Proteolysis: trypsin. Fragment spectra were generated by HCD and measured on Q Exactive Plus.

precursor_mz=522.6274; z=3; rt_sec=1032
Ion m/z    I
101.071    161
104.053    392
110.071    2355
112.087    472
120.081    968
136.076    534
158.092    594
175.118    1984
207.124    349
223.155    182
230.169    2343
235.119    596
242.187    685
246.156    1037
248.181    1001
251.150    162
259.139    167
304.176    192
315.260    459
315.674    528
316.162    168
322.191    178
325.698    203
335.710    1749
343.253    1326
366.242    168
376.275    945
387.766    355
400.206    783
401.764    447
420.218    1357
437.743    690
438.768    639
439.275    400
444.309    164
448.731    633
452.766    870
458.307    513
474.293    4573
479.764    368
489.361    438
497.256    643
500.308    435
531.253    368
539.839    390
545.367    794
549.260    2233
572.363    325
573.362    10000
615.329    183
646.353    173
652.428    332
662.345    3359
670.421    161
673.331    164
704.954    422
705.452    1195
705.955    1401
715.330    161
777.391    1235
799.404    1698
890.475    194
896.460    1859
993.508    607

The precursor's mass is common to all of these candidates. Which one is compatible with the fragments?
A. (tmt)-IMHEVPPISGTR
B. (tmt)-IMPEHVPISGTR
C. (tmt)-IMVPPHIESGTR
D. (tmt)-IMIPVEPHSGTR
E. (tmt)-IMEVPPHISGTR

Answer: C

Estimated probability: 99%
Marked peaks: 175.118 -> y1 | 420.218 -> y4 | 549.260 -> y5 | 662.345 -> y6 | 799.404 -> y7 | 400.206 -> y7²⁺ | 896.460 -> y8 | 448.731 -> y8²⁺ | 993.508 -> y9 | 497.256 -> y9²⁺ | 343.253 -> b1 | 474.293 -> b2 | 573.362 -> b3 | 452.766 -> b6²⁺ | 158.092 -> y1-NH3 | 259.139 -> y2-NH3 | 316.162 -> y3-NH3 | 531.253 -> y5-H2O | 500.308 -> b7-H2O²⁺ | 315.260 -> a1 | 545.367 -> a3 | 207.124 -> internal PH-CO | 223.155 -> internal HI-CO | 235.119 -> internal PH | 251.150 -> internal HI | 104.053 -> Imm-M | 110.071 -> Imm-H | 112.087 -> Imm-R-NH3 | 230.169 -> cleaved tag